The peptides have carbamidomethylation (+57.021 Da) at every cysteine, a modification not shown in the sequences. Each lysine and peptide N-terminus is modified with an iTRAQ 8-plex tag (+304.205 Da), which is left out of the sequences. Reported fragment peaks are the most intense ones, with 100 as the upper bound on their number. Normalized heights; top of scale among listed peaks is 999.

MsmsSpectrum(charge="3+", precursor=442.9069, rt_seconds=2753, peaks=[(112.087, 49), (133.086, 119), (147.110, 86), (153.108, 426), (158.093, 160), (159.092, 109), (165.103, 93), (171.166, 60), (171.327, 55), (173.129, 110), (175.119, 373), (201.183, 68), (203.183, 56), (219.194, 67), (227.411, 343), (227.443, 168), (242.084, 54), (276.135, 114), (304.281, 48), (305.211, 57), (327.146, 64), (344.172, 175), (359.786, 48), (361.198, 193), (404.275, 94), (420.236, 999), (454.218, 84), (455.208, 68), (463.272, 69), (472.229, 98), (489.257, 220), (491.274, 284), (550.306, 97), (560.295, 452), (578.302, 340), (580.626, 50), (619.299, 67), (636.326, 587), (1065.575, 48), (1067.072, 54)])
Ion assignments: immonium R-NH3 (112.09), y1-NH3 (158.09), immonium W (159.09), y1 (175.12), int. FQ (276.14), intact tag (305.21), y2-NH3 (344.17), y2 (361.20), b1 (420.24), y3-NH3 (472.23), y3 (489.26), b2 (491.27), a3 (550.31), b3-H2O (560.30), b3 (578.30), y4-NH3 (619.30), y4 (636.33)
Best match: DASIFQWR, probability 0.99
Theoretical neutral mass: 1325.7035 Da
Error: -3.5 ppm
Bonds covered: 7 of 7
Residues whose order the peaks leave open: none

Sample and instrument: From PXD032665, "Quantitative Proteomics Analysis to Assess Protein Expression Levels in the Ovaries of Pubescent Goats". This one is from Capra hircus. Recorded for this sample: strain: Anhui white goat; material: ovary; itraq mix: prepubertal and pubertal ovaries. Proteolysis: trypsin. Note that the instrument was Q Exactive HF.